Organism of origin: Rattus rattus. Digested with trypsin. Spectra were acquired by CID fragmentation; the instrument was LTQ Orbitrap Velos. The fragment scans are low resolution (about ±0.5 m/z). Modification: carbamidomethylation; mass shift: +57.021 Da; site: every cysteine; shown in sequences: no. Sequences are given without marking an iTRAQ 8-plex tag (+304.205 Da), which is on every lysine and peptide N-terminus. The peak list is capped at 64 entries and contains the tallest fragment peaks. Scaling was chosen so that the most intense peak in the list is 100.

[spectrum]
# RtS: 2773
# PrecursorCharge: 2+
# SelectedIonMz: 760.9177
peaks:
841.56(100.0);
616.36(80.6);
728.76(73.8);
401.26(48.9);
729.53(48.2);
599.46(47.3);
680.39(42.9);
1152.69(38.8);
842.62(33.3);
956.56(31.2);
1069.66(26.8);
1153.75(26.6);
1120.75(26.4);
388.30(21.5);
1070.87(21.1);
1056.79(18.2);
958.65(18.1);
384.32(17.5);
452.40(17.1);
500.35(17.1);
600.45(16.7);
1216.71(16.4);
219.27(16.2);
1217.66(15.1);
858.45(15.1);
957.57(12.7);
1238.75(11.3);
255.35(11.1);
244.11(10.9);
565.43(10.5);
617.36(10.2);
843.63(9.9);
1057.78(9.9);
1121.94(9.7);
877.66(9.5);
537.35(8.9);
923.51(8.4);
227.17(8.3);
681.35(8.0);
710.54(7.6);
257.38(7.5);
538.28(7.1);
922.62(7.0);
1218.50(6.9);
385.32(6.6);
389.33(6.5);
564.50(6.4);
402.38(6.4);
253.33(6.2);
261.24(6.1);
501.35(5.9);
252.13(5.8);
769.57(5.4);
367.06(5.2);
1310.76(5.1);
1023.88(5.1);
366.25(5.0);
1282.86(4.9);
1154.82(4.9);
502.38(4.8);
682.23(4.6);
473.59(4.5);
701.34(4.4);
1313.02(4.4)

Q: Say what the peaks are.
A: y3-NH3 (384.32); y3 (401.26); y3+i (402.38); b1 (452.40); y4 (500.35); y4+i (501.35); a2 (537.35); b2 (565.43); y5 (599.46); y5+i (600.45); b3 (680.39); b3+i (681.35); y6-H2O (710.54); y7 (841.56); y7+i (842.62); b5 (922.62); y8 (956.56); y8+i (957.57); y9 (1069.66); b7 (1120.75); b7+i (1121.94)

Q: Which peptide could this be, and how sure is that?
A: M(+15.99)LDLEVVPER (99%)

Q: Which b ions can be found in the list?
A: b1, b2, b3, b5 and b7.

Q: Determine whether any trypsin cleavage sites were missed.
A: No missed cleavages.

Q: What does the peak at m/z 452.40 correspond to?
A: m/z: 452.40 | Ion: b1 | Description: the first residue (M), charge 1+